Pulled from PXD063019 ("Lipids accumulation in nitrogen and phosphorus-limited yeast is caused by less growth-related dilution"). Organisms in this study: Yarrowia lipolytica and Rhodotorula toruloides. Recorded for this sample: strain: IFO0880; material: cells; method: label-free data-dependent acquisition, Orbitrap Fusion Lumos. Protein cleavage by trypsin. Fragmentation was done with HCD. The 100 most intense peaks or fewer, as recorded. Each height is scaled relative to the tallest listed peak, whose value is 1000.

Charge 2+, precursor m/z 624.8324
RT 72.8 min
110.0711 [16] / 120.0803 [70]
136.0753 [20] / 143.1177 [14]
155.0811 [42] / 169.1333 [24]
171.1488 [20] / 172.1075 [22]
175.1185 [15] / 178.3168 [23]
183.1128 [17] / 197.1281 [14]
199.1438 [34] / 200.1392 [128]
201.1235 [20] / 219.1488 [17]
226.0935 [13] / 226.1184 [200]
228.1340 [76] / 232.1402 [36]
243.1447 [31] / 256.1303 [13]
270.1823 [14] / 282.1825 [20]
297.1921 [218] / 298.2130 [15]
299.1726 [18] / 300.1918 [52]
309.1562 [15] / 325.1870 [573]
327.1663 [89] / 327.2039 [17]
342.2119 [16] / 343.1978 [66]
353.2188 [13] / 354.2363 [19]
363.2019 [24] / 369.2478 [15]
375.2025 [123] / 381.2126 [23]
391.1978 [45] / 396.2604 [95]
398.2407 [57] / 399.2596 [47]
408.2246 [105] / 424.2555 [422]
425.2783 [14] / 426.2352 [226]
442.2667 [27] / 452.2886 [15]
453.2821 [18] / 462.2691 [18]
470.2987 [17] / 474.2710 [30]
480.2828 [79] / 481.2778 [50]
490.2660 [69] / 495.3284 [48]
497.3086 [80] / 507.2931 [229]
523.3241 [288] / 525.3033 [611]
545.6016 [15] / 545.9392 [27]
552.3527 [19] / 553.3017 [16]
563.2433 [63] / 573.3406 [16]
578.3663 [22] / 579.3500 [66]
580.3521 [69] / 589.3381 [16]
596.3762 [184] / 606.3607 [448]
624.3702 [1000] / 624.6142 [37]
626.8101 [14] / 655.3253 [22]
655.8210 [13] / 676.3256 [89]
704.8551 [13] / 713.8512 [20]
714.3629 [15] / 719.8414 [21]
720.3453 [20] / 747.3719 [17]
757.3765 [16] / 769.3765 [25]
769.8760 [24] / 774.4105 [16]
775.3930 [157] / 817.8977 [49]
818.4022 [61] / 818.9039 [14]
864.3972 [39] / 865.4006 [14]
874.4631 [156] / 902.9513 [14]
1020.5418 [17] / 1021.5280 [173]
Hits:
  NLFVVLSEN[Deamidated]GR (prob. 98%)
PTMs: deamidation on N9
Elemental formula: C55H89N15O18
Calculated monoisotopic mass: 1247.6510 Da
Precursor mass error: -0.6 ppm
Order not shown by the fragments: N1-L2, S7-N9
Identified fragments:
175.1185: y(1)
232.1402: y(2)
563.2433: y(5)
676.3256: y(6)
775.3930: y(7)
874.4631: y(8)
1021.5280: y(9)
228.1340: b(2)
375.2025: b(3)
474.2710: b(4)
573.3406: b(5)
757.3765: y(7)-18
200.1392: a(2)
120.0803: imm. F